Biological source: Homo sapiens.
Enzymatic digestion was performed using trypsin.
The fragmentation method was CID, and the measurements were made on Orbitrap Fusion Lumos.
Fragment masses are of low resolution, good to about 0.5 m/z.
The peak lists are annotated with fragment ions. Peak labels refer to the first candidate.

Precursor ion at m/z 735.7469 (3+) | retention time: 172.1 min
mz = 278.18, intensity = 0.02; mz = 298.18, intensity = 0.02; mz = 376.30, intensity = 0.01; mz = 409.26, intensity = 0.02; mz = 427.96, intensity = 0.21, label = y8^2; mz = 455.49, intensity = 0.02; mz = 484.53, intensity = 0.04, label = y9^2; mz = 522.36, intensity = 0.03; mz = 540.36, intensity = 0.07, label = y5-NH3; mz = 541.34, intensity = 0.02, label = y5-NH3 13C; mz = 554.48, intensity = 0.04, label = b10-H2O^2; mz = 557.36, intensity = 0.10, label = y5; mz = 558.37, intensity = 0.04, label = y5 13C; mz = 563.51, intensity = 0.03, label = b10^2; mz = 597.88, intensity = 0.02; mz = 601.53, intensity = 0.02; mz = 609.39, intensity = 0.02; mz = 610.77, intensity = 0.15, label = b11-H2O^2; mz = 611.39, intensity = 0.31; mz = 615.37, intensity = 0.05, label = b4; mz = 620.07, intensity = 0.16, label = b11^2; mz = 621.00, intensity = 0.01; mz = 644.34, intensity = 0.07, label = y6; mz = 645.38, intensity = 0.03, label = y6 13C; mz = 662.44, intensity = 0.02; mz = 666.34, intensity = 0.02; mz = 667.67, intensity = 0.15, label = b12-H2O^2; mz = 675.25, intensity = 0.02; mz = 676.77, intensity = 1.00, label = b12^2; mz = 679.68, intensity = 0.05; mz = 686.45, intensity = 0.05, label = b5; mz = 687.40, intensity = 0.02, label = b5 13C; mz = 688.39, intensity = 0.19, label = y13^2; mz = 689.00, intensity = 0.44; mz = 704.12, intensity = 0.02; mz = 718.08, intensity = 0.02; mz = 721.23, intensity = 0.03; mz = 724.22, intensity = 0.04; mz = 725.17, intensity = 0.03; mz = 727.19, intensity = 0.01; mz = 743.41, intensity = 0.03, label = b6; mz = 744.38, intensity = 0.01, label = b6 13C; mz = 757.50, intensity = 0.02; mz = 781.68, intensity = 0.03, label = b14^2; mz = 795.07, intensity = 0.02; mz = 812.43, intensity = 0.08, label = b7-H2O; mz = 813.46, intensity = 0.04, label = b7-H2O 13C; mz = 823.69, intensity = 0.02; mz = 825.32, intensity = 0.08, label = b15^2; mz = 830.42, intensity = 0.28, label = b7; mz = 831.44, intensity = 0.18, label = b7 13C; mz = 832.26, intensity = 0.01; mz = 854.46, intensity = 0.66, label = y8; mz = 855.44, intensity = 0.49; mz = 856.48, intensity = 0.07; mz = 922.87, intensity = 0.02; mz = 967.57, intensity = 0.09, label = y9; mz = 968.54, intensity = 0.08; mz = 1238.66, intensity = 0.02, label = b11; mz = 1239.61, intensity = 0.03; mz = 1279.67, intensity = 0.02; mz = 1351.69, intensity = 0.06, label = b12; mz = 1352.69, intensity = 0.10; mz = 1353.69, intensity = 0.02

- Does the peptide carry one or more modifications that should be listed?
  Yes. Reportable: a TMT 6/10/11-plex tag on the N-terminus.

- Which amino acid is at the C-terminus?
  Arginine (R).

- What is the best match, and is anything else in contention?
  (tmt)-AAGWAGSPPTLLPLSPTSPR, firm, 99%